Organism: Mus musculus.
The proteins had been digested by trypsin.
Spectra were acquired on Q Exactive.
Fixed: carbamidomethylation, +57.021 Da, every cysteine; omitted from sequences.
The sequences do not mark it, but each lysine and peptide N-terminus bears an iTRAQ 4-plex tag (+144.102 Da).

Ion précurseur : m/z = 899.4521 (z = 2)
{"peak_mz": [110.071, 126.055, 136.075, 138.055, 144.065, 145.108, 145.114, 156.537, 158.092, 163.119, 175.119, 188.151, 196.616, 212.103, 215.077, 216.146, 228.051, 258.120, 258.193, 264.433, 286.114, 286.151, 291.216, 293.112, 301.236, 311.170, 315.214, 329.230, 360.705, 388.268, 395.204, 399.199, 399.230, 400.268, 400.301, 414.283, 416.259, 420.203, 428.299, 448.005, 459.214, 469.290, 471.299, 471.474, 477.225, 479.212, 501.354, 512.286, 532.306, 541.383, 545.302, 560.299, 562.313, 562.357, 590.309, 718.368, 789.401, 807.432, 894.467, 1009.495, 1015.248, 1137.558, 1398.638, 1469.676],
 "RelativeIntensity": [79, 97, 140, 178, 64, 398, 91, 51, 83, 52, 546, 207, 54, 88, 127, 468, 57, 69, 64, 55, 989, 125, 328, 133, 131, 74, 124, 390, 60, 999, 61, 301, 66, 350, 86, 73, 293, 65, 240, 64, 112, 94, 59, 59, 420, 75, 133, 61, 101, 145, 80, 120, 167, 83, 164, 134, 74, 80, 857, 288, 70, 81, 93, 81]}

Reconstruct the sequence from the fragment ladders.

For the precursor at m/z 899.4521 in charge state 2+, the neutral mass is 1796.890 Da.

y ladder, starting at 19.018 for water plus a proton, read from the C-terminus:
y1 175.119: +156.101 = R
y3 416.259: +241.140 = possibly L/I + Q
y4 545.302: +129.043 = E
y6 807.432: +262.130 = possibly V + Y
y7 894.467: +87.035 = S
y8 1009.495: +115.028 = maybe D
y9 1137.558: +128.063 = Q
y11 1398.638: +261.080 = possibly C(+57.02) + T, or M(+15.99) + N
y12 1469.676: +71.038 = A
Between the last y ion and the whole peptide (MH+): 328.22 = possibly A + L/I, after taking off the terminal +144.10

The b-ion series, read from the N-terminus, with a start of 1.007 (one proton):
b1 216.146: +215.139 = A with the terminal +144.10
b2 329.230: +113.084 = L/I
b3 400.268: +71.038 = A
b4 560.299: +160.031 = C(+57.02)
b6 789.401: +229.102 = possibly Q + T

b 560.299 plus y 1137.558 differs from the neutral mass plus two protons by 101.05 = T

The steps fix ALACTQ<115.028>S<262.130>E<241.140>R, where a mass stands for residues that they leave open. I and L are not distinguished.

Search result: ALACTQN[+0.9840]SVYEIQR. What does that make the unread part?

Gap 115.028 -> N[+0.9840] (115.027)
Gap 262.130 -> VY (262.132)
Gap 241.140 -> IQ (241.143)
Calculated mass 1796.885 Da; observed 1796.890 Da.

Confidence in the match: 99%
Fragment ions: [(175.119, "y1 +R"), (416.259, "y3 +IQ"), (545.302, "y4 +E"), (807.432, "y6 +VY"), (894.467, "y7 +S"), (1009.495, "y8 +N[+0.9840]"), (1137.558, "y9 +Q"), (1398.638, "y11 +CT"), (1469.676, "y12 +A"), (216.146, "b1 +A"), (329.230, "b2 +L"), (400.268, "b3 +A"), (560.299, "b4 +C"), (789.401, "b6 +TQ"), (158.092, "y1-17"), (286.151, "y2-17"), (399.230, "y3-17"), (188.151, "a1"), (301.236, "a2"), (532.306, "a4"), (479.212, "internal SVYE"), (136.075, "immonium Y"), (145.108, "whole tag")]